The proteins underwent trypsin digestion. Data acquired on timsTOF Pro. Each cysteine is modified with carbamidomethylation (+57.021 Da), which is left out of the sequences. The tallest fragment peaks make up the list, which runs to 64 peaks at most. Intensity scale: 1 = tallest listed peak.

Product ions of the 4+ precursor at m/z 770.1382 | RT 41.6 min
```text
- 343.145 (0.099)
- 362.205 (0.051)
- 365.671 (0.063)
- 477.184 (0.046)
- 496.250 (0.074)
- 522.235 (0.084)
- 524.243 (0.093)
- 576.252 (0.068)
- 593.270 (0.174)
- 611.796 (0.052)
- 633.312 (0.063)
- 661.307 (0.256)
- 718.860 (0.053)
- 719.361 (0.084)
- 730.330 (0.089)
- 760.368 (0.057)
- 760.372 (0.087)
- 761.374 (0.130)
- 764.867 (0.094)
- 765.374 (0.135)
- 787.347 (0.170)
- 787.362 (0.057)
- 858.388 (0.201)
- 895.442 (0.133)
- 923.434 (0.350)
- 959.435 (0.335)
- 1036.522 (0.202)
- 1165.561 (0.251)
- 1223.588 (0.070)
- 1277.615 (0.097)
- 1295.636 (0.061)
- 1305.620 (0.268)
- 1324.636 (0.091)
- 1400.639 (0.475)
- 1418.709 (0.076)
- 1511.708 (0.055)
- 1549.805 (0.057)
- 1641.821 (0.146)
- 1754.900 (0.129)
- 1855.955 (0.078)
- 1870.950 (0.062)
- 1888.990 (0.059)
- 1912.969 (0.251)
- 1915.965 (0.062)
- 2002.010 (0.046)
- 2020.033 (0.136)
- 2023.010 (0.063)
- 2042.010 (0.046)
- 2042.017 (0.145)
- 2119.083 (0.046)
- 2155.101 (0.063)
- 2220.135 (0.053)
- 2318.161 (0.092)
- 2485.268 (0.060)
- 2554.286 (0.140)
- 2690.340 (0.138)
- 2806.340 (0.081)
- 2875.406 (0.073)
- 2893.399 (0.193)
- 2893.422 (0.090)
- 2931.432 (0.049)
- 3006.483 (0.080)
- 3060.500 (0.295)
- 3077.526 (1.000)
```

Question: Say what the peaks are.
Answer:
362.205	y3
522.235	y4
593.270	y5
730.330	y6
365.671	y6^2
787.347	y7
858.388	y8
959.435	y9
1400.639	y13
764.867	y14^2
1641.821	y15
1754.900	y16
1855.955	y17
1912.969	y18
2042.017	y19
2155.101	y20
2318.161	y21
2554.286	y23
2893.399	y26
3006.483	y27
524.243	b5
661.307	b6
760.372	b7
923.434	b8
1036.522	b9
1165.561	b10
611.796	b11^2
718.860	b13^2
1549.805	b14
1888.990	b17
2020.033	b18
2119.083	b19
2220.135	b20
2485.268	b23
2931.432	b27
1511.708	y14-17
2875.406	y26-18
1305.620	b12-18
1418.709	b13-18
2002.010	b18-18
496.250	a5
633.312	a6
895.442	a8
3077.526	precursor
343.145	int. PNM
477.184	int. SDHH
719.361	b13^2 isotope
765.374	y14^2 isotope

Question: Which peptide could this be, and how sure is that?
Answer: ALSDHHVYLEGTLLKPNMVTAGHACSQK
Estimated confidence: near certain, 99%
Also possible: none found